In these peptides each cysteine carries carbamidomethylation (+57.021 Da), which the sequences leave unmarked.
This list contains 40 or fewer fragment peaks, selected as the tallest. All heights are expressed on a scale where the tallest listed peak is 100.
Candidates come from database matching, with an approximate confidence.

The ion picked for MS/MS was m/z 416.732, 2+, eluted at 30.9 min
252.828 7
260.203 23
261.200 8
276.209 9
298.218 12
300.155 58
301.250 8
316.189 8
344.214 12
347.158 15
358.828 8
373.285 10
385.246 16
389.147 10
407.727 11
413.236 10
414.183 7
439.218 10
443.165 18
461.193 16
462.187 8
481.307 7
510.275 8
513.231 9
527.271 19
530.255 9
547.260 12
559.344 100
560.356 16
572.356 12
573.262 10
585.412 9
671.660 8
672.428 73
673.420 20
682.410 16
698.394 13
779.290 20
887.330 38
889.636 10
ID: CIDALLK 99%
Intensity explained: 41%
Taxon: Flavobacterium johnsoniae
Peak identities: 300.155 -> int. IDA, 373.285 -> y3, 389.147 -> b3, 407.727 -> prec-18^2, 413.236 -> int. IDAL, 559.344 -> y5, 573.262 -> b5, 672.428 -> y6

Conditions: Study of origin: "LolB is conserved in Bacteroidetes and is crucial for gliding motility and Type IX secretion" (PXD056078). Sample species: Flavobacterium johnsoniae. The proteins had been digested by trypsin. Instrument = timsTOF Pro.